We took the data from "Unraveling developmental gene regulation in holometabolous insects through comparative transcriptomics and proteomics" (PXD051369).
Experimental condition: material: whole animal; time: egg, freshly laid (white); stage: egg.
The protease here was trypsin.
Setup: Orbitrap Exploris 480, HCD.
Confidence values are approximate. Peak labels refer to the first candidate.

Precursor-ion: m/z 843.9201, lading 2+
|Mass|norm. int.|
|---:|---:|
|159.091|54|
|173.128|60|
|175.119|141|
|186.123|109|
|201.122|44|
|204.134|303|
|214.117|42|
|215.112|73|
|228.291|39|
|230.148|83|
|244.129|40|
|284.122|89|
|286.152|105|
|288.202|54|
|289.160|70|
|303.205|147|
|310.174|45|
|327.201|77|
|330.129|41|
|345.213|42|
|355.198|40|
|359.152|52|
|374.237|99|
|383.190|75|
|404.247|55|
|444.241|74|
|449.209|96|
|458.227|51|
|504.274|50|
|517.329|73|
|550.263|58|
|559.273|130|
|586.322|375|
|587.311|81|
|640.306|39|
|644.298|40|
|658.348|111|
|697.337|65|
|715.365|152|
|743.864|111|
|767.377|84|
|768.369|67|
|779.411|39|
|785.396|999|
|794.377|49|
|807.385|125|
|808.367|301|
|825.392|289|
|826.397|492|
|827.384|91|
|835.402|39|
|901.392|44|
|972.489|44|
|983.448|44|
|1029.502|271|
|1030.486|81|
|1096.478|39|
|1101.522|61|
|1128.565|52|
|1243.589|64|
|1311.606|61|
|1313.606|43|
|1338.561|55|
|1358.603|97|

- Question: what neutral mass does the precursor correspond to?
  The expression (m/z − 1.00728) × 2 evaluates to 1685.826 Da.

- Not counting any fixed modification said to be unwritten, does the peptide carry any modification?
  None.

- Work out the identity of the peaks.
  y2 +GK at 204.134, y3 +V at 303.205, y4 +A at 374.237, y6 +PD at 586.322, y7 +E at 715.365, y9 +WQ at 1029.502, y10 +V at 1128.565, y11 +D at 1243.589, y12 +D at 1358.603, y13++ +K at 743.864, y14++ +T at 794.377, b2 +VT at 201.122, b4 +KD at 444.241, b5 +D at 559.273, b6 +V at 658.348, b8 +WQ at 972.489, b9 +E at 1101.522, b11 +PD at 1313.606, y2-H2O at 186.123, y14-H2O++ at 785.396, b7-H2O at 826.397, b7-NH3 at 827.384, a2 at 173.128, p-NH3++ at 835.402, internal TK at 230.148, internal KD at 244.129, internal PDA at 284.122, internal DDV at 330.129, internal PDAV at 383.190, internal KDDV at 458.227, imm(W) at 159.091

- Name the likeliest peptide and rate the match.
  #1 VTKDDVWQEPDAVGK 99%